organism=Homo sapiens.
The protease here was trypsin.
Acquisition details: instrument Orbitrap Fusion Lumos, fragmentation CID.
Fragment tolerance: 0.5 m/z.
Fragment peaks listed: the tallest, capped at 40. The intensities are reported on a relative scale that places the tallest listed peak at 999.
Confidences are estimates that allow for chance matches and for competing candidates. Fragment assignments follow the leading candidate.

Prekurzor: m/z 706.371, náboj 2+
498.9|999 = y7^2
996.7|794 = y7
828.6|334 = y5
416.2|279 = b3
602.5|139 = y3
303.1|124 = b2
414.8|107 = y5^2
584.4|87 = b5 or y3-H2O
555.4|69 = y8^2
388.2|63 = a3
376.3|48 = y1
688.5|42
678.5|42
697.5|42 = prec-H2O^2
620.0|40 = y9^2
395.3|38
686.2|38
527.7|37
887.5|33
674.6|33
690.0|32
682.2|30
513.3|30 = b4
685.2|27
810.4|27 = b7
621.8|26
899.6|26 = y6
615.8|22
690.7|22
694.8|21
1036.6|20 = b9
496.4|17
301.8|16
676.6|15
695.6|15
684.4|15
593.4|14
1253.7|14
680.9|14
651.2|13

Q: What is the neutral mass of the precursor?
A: The expression (m/z − 1.00728) × 2 evaluates to 1410.727 Da.

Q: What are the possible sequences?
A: (ac)-MEIPAPEPEK(tmt) [0.99]

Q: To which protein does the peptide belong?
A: Zinc finger protein 74 (ZNF74, Q16587), residues 1 to 10.

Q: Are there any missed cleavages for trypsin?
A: Count: 0.